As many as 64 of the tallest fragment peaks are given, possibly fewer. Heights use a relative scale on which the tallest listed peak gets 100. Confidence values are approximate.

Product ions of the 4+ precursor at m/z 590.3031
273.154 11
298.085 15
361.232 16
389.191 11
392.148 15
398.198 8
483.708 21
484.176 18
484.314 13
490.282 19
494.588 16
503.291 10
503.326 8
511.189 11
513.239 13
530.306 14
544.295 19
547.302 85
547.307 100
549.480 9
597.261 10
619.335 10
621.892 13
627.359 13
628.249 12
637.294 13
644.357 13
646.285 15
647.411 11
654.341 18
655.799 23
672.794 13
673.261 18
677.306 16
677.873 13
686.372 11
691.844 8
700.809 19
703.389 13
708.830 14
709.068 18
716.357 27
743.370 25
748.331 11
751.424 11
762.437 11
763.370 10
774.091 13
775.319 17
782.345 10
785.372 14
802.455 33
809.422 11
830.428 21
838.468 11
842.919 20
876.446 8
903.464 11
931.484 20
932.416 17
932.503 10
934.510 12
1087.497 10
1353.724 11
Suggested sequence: LVESKGFDEYMKEVGVGMALR [0.90]
PTMs: none | Formula: C104H168N26O32S2 | Theoretical neutral mass: 2357.1759 Da | Error: +3.1 ppm | Backbone bonds with an ion: 7 of 20 | Residues whose order the peaks leave open: L1-D8, Y10-M11, K12-E13, G15-V16, M18-R21
Identified fragments:
273.154 11 unassigned
298.085 15 unassigned
361.232 16 unassigned
389.191 11 unassigned
392.148 15 unassigned
398.198 8 unassigned
483.708 21 unassigned
484.176 18 unassigned
484.314 13 unassigned
490.282 19 y4
494.588 16 unassigned
503.291 10 unassigned
503.326 8 unassigned
511.189 11 unassigned
513.239 13 unassigned
530.306 14 y10(2+)
544.295 19 unassigned
547.302 85 y5
547.307 100 unassigned
549.480 9 unassigned
597.261 10 unassigned
619.335 10 unassigned
621.892 13 unassigned
627.359 13 unassigned
628.249 12 unassigned
637.294 13 unassigned
644.357 13 unassigned
646.285 15 unassigned
647.411 11 unassigned
654.341 18 unassigned
655.799 23 unassigned
672.794 13 unassigned
673.261 18 unassigned
677.306 16 unassigned
677.873 13 unassigned
686.372 11 y7-NH3
691.844 8 unassigned
700.809 19 unassigned
703.389 13 y7
708.830 14 unassigned
709.068 18 unassigned
716.357 27 unassigned
743.370 25 unassigned
748.331 11 unassigned
751.424 11 unassigned
762.437 11 unassigned
763.370 10 unassigned
774.091 13 unassigned
775.319 17 unassigned
782.345 10 unassigned
785.372 14 unassigned
802.455 33 y8
809.422 11 unassigned
830.428 21 unassigned
838.468 11 unassigned
842.919 20 unassigned
876.446 8 b8
903.464 11 unassigned
931.484 20 unassigned
932.416 17 unassigned
932.503 10 unassigned
934.510 12 unassigned
1087.497 10 unassigned
1353.724 11 y12

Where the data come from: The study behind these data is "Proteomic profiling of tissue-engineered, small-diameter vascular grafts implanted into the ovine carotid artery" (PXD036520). Organism: Ovis aries. Peptides were generated by digestion with trypsin. The mass spectrometer used for acquisition was timsTOF Pro.